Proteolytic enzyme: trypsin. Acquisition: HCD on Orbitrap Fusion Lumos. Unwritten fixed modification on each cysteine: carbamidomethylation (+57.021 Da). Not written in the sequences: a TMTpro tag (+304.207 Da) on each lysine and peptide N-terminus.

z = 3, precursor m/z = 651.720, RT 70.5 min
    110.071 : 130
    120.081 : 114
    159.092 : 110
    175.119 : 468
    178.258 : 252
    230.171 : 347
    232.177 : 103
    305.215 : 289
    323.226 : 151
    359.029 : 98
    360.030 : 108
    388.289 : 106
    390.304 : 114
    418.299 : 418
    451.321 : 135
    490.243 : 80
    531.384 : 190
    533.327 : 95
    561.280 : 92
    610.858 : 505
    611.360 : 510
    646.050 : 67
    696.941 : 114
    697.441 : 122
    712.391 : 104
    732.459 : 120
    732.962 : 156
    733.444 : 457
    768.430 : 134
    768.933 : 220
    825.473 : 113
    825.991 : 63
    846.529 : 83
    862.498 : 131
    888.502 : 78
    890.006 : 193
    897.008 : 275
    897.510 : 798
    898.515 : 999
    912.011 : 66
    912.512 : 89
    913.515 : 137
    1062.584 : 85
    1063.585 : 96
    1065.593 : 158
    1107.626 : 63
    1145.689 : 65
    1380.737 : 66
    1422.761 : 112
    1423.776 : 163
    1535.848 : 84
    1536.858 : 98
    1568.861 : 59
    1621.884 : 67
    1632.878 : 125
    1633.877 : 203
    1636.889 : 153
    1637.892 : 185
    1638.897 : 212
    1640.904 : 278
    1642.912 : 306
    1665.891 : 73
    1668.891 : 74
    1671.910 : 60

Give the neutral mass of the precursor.
The neutral mass is 1952.138 Da, from (m/z − 1.00728) × 3.

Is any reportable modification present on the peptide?
Modifications to report: none.

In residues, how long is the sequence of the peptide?
Residues: 11.

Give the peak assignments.
y1 (175.119); y3 (490.243); y4 (561.280); y6 (1107.626); y7++ (610.858); y9 (1422.761); y10 (1535.848); y10++ (768.430); b1 (418.299); b2 (531.384); b4 (733.444); b5 (846.529); b7++ (696.941); b8++ (732.459); a1 (390.304); parent-NH3+++ (646.050); imm(W) (159.092); whole tag (305.215); y7++ isotope (611.360); b7++ isotope (697.441); b8++ isotope (732.962); y10++ isotope (768.933); y9 isotope (1423.776); y10 isotope (1536.858)

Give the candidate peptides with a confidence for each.
  LISDINKAWER, 99%

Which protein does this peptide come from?
Spectrin beta chain, non-erythrocytic 1 (Sptbn1, Q62261), residues 388 to 398; it is shared, with other genes numbering 1.

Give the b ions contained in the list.
b1, b2, b4, b5, b7 and b8.

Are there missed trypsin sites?
The peptide has 1, after K7.